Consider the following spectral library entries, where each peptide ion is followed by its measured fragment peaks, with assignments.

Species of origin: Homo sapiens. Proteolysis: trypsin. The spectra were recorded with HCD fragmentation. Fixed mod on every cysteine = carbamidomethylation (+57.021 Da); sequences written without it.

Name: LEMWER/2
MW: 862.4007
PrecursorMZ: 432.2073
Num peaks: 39
116.071 1
132.081 1
152.107 2
158.093 2 y1-17
159.092 10 imm W
167.056 1
170.117 2
175.119 25 y1
187.086 1
197.128 6
199.181 2
215.139 52 a2
243.134 30 b2
243.158 1
269.125 3
286.151 1 y2-18
287.136 5 y2-17
290.132 6 int MW-28
304.162 9 y2
316.130 1 int WE
318.128 6 int MW
360.028 3
361.025 7
362.027 10
363.023 3
422.736 1
447.168 1 int EMW
455.203 2
456.190 1
473.213 6 y3-17
490.241 29 y3
521.283 1
604.253 5 y4-17
621.280 100 y4
636.313 5
708.575 1
732.314 8 y5-18
749.399 1
750.322 46 y5
Certainty: 0.99